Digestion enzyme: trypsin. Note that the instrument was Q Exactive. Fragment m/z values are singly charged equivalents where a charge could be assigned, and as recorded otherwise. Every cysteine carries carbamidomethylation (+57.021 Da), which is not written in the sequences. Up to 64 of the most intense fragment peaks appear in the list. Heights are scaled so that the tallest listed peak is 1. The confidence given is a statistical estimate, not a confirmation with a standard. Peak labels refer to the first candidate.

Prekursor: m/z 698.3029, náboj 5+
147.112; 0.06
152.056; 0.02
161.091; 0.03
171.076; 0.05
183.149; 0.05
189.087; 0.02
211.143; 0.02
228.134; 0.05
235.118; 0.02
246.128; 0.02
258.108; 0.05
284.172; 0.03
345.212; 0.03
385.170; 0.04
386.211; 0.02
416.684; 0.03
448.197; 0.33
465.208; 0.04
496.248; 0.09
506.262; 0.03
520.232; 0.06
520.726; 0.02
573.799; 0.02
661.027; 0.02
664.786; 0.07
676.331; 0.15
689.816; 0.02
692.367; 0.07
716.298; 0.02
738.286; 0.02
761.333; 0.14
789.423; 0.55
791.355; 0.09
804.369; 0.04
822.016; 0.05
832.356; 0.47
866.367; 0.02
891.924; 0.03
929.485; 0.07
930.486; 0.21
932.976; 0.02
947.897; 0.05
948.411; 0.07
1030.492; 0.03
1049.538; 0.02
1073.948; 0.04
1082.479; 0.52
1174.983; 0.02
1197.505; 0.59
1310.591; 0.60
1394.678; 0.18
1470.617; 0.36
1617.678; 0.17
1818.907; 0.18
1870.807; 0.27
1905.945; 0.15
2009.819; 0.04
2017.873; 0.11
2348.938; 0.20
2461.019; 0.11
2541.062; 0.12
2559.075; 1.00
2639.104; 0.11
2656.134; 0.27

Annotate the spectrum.
2559.075 y(20)+, 1310.591 y(10)+, 1197.505 y(9)+, 1082.479 y(8)+, 832.356 b(7)+, 1470.617 y(11)+, 448.197 b(3)+, 1870.807 b(16)+, 2656.134 y(21)+, 2348.938 y(18)+, 1617.678 y(12)+, 761.333 b(6)+, 2541.062 y(20)-H2O+, 2639.104 y(21)-NH3+, 2017.873 b(17)+, 791.355 y(6)+, 520.232 y(4)+, 183.149 int PI-CO, 947.897 y(14)++, 2009.819 y(15)+, 1073.948 y(16)++, 385.170 int PSEA, 804.369 a(7)+, 465.208 b(8)++, 416.684 b(7)++, 211.143 int PI, 235.118 int HP, 1174.983 y(18)++, 716.298 y(16)+++, 866.367 y(13)++

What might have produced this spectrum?
FYHPSEAPPISDHDYNFCIDYQNR(+0.98)GCQR (0.90); alternatively FYHPSEAPPISDHDYNFCIDYQN(+0.98)RGCQR (0.05)
Same sequence; the site is what is uncertain.